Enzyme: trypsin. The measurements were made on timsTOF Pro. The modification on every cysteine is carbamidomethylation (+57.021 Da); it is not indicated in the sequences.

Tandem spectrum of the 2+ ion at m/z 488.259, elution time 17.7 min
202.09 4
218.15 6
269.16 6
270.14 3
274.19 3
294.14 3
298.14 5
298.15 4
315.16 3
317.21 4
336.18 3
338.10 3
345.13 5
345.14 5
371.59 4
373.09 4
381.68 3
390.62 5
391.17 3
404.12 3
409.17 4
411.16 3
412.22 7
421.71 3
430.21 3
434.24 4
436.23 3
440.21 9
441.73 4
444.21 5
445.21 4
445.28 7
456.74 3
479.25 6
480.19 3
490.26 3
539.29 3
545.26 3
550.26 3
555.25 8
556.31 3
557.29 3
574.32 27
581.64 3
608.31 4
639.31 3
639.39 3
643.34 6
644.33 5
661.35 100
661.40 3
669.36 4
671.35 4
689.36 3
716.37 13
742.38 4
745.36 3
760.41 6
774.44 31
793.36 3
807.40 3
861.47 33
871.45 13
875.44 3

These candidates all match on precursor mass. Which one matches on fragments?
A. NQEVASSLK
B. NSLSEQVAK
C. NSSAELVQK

Choice B, NSLSEQVAK.

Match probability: 0.99
Fragment ions: y3 317.21 | y4 445.28 | y5 574.32 | y6 661.35 | y7 774.44 | y8 861.47 | b2 202.09 | b3 315.16 | y5-H2O 556.31 | y5-NH3 557.29 | y6-H2O 643.34 | y6-NH3 644.33 | b3-NH3 298.14 | p-H2O++ 479.25 | internal-SEQ 345.14 | internal-SEQV 444.21